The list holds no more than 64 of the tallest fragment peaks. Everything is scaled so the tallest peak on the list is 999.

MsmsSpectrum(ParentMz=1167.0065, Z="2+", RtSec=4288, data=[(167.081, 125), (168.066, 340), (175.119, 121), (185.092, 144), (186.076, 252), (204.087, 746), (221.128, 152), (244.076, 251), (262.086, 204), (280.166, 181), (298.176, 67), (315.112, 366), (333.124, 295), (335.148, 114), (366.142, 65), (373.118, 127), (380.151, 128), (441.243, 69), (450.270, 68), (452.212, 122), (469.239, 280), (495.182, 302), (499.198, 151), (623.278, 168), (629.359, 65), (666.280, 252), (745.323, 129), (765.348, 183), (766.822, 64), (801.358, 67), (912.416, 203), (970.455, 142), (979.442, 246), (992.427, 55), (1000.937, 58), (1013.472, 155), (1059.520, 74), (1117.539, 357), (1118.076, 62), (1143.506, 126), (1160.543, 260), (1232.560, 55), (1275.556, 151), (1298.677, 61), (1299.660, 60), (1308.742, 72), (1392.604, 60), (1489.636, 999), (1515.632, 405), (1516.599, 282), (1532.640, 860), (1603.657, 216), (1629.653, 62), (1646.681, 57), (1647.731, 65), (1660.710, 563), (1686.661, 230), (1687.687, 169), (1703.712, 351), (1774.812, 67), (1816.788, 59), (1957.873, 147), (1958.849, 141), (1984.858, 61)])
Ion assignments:
167.081  internal PS-18
175.119  y1
185.092  internal PS
244.076  b2-18
262.086  b2
280.166  internal PSI-18
298.176  internal PSI
315.112  b3-18
333.124  b3
335.148  y2
373.118  internal PC[+57.0215]D
469.239  internal PSIGN
495.182  y3
499.198  b5-18
666.280  y4
765.348  y5
766.822  y11(2+)
801.358  b8
912.416  y6
992.427  y16-17(2+)
1000.937  y16(2+)
1013.472  y7
1143.506  y8-17
1160.543  y8
1275.556  y9
1515.632  y11-17
1532.640  y11
1629.653  y12-17
1646.681  y12
1686.661  y13-17
1703.712  y13
1816.788  y14
Call: C[+57.0215]TAPSIGNPC[+57.0215]DFTFVK[+43.0058]C[+57.0215]C[+57.0215]R - 90%
Error: +5.5 ppm
Share of listed intensity explained: 50%
Backbone bonds with an ion: 15 of 18
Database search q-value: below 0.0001
Protein: EGF-like domain-containing protein (DPMN_004896, A0A9D4MSG1)
Residues: 123-141
Observed mass: 2331.998 Da
Residues whose order the peaks leave open: C1-T2, P4-S5, P9-C10

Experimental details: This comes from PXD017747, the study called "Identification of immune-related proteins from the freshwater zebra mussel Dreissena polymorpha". Sample organism: Dreissena polymorpha. The digestion used trypsin. Acquisition was done on Q Exactive HF.